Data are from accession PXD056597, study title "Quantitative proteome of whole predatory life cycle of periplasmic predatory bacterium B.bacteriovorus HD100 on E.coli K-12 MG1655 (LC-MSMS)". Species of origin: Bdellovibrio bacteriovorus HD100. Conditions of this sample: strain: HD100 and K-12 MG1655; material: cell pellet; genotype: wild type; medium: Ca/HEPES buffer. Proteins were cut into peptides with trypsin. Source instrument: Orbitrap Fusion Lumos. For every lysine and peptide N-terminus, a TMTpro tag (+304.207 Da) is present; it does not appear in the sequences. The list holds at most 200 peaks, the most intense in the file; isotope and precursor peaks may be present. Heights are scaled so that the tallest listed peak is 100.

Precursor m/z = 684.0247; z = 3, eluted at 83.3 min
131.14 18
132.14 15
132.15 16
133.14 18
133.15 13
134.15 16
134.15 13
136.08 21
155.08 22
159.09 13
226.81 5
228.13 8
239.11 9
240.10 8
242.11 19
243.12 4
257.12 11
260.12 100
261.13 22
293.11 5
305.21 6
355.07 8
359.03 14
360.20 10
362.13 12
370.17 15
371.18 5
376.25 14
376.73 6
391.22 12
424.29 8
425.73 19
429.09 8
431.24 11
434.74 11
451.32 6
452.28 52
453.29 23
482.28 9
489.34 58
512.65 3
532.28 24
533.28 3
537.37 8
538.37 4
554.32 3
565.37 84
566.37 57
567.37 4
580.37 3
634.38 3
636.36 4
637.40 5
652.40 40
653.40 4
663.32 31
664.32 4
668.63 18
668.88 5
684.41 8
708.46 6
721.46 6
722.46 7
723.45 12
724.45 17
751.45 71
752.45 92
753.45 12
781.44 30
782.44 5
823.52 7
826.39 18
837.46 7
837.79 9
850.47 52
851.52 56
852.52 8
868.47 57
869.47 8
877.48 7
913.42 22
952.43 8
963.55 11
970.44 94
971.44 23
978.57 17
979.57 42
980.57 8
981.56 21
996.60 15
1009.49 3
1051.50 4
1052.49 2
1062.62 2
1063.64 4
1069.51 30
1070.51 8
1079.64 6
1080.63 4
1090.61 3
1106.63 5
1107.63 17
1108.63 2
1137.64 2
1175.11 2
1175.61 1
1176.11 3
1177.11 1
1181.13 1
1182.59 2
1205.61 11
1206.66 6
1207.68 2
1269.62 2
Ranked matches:
#1 AIYESLVGSYMTAGQR (very high)
Modified residues: only the fixed ones
Molecular formula: C84[13C]7H145N21[15N]2O28S
Mass error: -0.1 ppm
Share of listed intensity explained: 42%
Cleavages seen: 13 of 15
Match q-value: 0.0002
Taxon: Bdellovibrio bacteriovorus
Observed mass: 2049.052 Da
Ion assignments:
131.14 tag reporter
132.14 tag reporter
132.15 tag reporter
133.14 tag reporter
133.15 tag reporter
134.15 tag reporter
134.15 tag reporter
136.08 Y immonium
257.12 AGQ internal
305.21 intact tag
360.20 y(3)
376.25 b(1)
431.24 y(4)
489.34 b(2)
532.28 y(5)
533.28 y(5) iso1
634.38 b(3)-H2O
652.40 b(3)
653.40 b(3) iso1
663.32 y(6)
664.32 y(6) iso1
753.45 a(4)
781.44 b(4)
782.44 b(4) iso1
826.39 y(7)
850.47 b(5)-H2O
868.47 b(5)
869.47 b(5) iso1
913.42 y(8)
952.43 y(9)-H2O
963.55 b(6)-H2O
970.44 y(9)
971.44 y(9) iso1
981.56 b(6)
1051.50 y(10)-H2O
1052.49 y(10)-NH3
1069.51 y(10)
1070.51 y(10) iso1
1137.64 b(8)
1182.59 y(11)
1206.66 b(9)-H2O
1269.62 y(12)